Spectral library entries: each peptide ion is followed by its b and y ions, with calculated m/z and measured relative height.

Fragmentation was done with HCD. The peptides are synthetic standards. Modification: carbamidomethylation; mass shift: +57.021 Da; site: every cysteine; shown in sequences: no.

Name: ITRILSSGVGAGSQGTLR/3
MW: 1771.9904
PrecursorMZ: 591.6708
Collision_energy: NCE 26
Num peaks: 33
175.12 5 y1
215.14 4 b2
287.67 5 y5++
288.20 4 y2
331.19 3 y6++
359.70 7 y7++
371.24 1 b3
389.25 4 y3
395.21 9 y8++
414.75 6 b8++
423.73 26 y9++
446.27 36 y4
464.28 6 b9++
473.26 5 y10++
484.32 3 b4
492.80 27 b10++
528.31 10 b11++
556.82 6 b12++
574.33 23 y5
597.41 14 b5
600.34 4 b13++
661.36 28 y6
684.44 3 b6
718.38 100 y7
771.47 6 b7
789.42 22 y8
828.49 66 b8
830.46 3 y17++
846.44 79 y9
927.56 46 b9
984.58 22 b10
1055.62 9 b11
1112.64 2 b12

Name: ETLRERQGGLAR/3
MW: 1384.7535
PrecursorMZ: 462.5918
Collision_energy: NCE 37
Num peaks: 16
175.12 100 y1
231.10 9 b2
246.16 27 y2
359.24 14 y3
379.23 50 y7++
393.22 27 b6++
416.26 32 y4
443.75 68 y8++
457.25 36 b7++
473.28 86 y5
500.28 23 b4
514.27 41 b9++
570.81 41 b10++
601.34 50 y6
606.33 27 b11++
629.33 9 b5

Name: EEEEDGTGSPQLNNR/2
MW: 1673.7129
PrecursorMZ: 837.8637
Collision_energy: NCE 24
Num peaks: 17
175.12 6 y1
259.09 13 b2
289.16 16 y2
403.20 29 y3
516.29 21 y4
517.18 10 b4
632.20 9 b5
708.82 10 y13++
741.40 100 y6
790.27 10 b7
828.43 19 y7
885.45 70 y8
934.33 24 b9
986.50 14 y9
1043.52 33 y10
1158.55 21 y11
1287.59 9 y12

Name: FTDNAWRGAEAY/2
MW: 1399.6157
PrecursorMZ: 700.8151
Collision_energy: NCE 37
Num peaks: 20
182.08 100 y1
249.12 16 b2
253.12 18 y2
364.15 5 b3
474.72 1 b8++
478.19 3 b4
519.24 4 y9++
549.23 6 b5
666.32 16 y6
735.31 1 b6
852.40 28 y7
891.41 6 b7
923.44 17 y8
948.43 2 b8
1019.47 5 b9
1037.48 25 y9
1148.51 14 b10
1152.51 31 y10
1219.55 3 b11
1253.55 11 y11

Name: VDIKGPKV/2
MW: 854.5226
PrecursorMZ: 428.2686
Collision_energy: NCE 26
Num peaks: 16
118.09 32 y1
215.10 53 b2
246.18 5 y2
264.68 2 y5++
321.22 63 y6++
328.19 5 b3
343.23 6 y3
369.73 19 b7++
378.73 71 y7++
400.26 44 y4
456.28 3 b4
513.30 6 b5
528.35 43 y5
610.36 5 b6
641.43 70 y6
756.46 100 y7

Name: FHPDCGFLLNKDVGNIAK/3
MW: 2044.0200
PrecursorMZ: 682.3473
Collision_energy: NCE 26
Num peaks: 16
147.11 2 y1
218.15 2 y2
285.13 46 b2
502.30 1 y5
601.37 3 y6
716.39 4 y7
774.91 5 y14++
832.43 2 y15++
844.49 2 y8
857.90 2 b15++
861.33 2 b7
880.95 100 y16++
958.53 4 y9
974.42 3 b8
1071.62 2 y10
1087.50 1 b9

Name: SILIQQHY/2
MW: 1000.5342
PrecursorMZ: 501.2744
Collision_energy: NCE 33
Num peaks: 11
182.08 100 y1
201.12 75 b2
314.21 23 b3
319.14 72 y2
344.67 2 y5++
401.22 2 y6++
427.29 2 b4
447.20 16 y3
575.26 29 y4
688.34 49 y5
801.43 73 y6

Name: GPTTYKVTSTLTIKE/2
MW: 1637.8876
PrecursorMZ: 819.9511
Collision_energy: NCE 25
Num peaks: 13
276.16 100 y2
389.24 29 y3
490.29 14 y4
625.83 14 b12++
746.42 14 b14++
747.40 29 b7
791.45 14 y7
892.50 29 y8
991.57 29 y9
1119.66 29 y10
1149.61 14 b11
1250.66 29 b12
1363.75 43 b13

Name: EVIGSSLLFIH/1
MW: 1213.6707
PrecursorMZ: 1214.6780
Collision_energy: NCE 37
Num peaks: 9
156.08 100 y1
229.12 27 b2
269.16 27 y2
342.20 14 b3
399.22 9 b4
416.23 17 y3
486.26 4 b5
573.29 12 b6
686.37 11 b7

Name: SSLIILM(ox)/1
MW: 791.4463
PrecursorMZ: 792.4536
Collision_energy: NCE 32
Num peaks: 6
166.05 49 y1
279.14 59 y2
288.16 68 b3
392.22 17 y3
401.24 100 b4
514.32 22 b5

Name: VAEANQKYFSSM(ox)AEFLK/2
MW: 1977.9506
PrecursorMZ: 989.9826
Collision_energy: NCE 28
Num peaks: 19
147.11 25 y1
171.11 25 b2
260.20 50 y2
371.19 50 b4
407.27 50 y3
485.24 25 b5
613.29 50 b6
786.85 50 b14++
804.89 25 y13++
840.41 50 y14++
841.41 25 y7
860.39 25 b15++
904.45 50 b8
904.93 25 y15++
928.44 75 y8
1051.52 25 b9
1075.51 75 y9
1238.58 100 y10
1366.67 50 y11

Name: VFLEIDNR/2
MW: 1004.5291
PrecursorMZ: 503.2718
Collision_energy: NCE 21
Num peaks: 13
247.14 70 b2
289.16 9 y2
360.23 14 b3
380.20 18 y6++
404.19 11 y3
453.74 11 y7++
489.27 9 b4
517.27 24 y4
602.35 2 b5
646.32 45 y5
717.38 2 b6
759.40 100 y6
906.47 11 y7